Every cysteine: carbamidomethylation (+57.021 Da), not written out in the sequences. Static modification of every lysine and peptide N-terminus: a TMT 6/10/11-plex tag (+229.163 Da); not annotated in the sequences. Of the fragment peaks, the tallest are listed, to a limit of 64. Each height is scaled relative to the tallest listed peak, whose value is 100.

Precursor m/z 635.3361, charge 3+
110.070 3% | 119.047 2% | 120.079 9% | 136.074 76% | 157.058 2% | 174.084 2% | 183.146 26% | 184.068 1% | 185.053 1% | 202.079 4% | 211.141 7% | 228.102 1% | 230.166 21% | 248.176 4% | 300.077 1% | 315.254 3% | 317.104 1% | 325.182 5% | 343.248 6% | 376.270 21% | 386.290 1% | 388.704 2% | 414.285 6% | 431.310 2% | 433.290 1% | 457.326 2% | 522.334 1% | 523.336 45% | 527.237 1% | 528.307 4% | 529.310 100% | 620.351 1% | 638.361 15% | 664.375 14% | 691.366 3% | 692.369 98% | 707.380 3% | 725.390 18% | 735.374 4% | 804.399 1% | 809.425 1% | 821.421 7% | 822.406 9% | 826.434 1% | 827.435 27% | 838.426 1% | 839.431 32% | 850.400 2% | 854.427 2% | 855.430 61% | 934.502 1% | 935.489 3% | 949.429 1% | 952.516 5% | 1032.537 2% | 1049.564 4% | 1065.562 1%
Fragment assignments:
  120.079 imm(F)
  136.074 imm(Y)
  174.084 internal NS-CO
  183.146 internal PI-CO
  184.068 internal NS-H2O
  202.079 internal NS
  211.141 internal PI
  230.166 whole tag
  315.254 a1
  317.104 internal NSD
  325.182 internal PIN
  343.248 b1
  376.270 y1
  386.290 a2
  414.285 b2
  523.336 y2
  527.237 internal PINSD
  529.310 b3
  620.351 y3-H2O
  638.361 y3
  664.375 a4
  692.369 b4
  707.380 y4-H2O
  725.390 y4
  821.421 y5-H2O
  822.406 y5-NH3
  827.435 a5
  839.431 y5
  855.430 b5
  934.502 y6-H2O
  935.489 y6-NH3
  952.516 y6
  1032.537 y7-NH3
  1049.564 y7
  1065.562 b7
Top candidate: LADYYPINSDFK
Match confidence: 0.99
Formula: C84[13C]8H136N16[15N]2O25
Calculated mass: 1903.0133 Da
Error: -14.1 ppm
Matched intensity: 94%
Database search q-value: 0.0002
Protein: Electrogenic sodium bicarbonate cotransporter 1 (Slc4a4, O88343)
Protein positions: 607-618
Protein's organism: Mus musculus
Stretches of unproven order: none

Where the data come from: organism=Mus musculus. The sample: run type: fraction series; material: striatum; mixed conditions: vehicle + L-dopa and sitagliptin + L-dopa; fraction: fraction 05. Digestion was done with trypsin. Acquisition: HCD on Orbitrap Exploris 240.